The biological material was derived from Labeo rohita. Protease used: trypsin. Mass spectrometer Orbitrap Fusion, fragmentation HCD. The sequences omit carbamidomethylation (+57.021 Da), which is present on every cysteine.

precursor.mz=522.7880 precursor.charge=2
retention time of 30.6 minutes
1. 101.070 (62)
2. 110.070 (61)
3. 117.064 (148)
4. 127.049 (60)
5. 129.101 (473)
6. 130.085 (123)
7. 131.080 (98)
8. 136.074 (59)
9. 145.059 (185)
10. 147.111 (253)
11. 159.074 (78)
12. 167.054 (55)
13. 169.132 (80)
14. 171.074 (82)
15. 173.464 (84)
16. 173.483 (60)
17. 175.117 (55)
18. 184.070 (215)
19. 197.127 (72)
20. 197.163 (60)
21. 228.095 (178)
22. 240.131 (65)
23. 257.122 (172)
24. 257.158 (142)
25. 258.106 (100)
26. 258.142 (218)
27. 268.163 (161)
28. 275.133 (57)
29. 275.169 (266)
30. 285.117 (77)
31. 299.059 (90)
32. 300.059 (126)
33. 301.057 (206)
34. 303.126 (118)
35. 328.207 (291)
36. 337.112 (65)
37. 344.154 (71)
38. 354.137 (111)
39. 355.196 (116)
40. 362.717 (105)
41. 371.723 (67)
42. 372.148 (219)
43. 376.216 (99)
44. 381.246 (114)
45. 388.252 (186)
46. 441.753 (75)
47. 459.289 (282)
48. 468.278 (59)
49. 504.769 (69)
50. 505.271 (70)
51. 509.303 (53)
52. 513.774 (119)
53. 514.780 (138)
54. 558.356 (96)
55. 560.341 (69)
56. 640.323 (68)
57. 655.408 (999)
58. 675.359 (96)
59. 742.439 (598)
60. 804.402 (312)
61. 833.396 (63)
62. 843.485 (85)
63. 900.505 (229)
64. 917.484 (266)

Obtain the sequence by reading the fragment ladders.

The precursor at m/z 522.7880 with charge 2+ has a neutral mass of 1043.561 Da.

The y-ion series, read from the C-terminus, with a start of 19.018 (water plus a proton):
y1 147.111: +128.093 = K
y2 275.169: +128.058 = Q
y3 388.252: +113.083 = L/I
y4 459.289: +71.037 = A
y5 558.356: +99.067 = V
y6 655.408: +97.052 = P
y7 742.439: +87.031 = S
y8 843.485: +101.046 = T
y9 900.505: +57.020 = G
From the last y ion up to MH+: 144.06 = a gap that may be G + S (this step gives no order)

The b series is read from the N-terminus and starts from a proton (1.007):
b2 145.059: +144.052 = a gap that may be G + S (this step gives no order)
b4 303.126: +158.067 = a gap that may be A + S, or G + T (this step gives no order)

Putting the steps together: {144.052}GTSPVALQK. This is not a full sequence. L is written for L/I.

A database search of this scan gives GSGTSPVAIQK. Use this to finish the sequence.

144.052 = GS (calculated 144.053)
Calculated mass 1043.561 Da; observed 1043.561 Da.

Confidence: high, 99%
Identified fragments:
  655.408 y6
  742.439 y7
  129.101 y1-H2O
  328.207 y6++
  459.289 y4
  275.169 y2
  147.111 y1
  900.505 y9
  372.148 b5-H2O
  258.142 y2-NH3
  184.070 b3-H2O
  388.252 y3
  145.059 b2
  268.163 int PVA
  117.064 a2
  257.158 y2-H2O
  130.085 y1-NH3
  513.774 parent-H2O++
  303.126 b4
  355.196 int SPVA
  381.246 int PVAI
  362.717 y7-H2O++
  131.080 int GT-CO
  558.356 y5
  843.485 y8
  169.132 int PV-CO
  159.074 int GT
  285.117 b4-H2O
  441.753 y9-H2O++
  197.127 int PV
  371.723 y7++
  101.070 imm. Q
  127.049 b2-H2O
  275.133 a4
  509.303 int PVAIQ
Further peaks fit a co-eluting peptide: KLEDAIAGTK (2+, m/z 523.30): y4 376.216, y7 675.359, y8 804.402, y9 917.484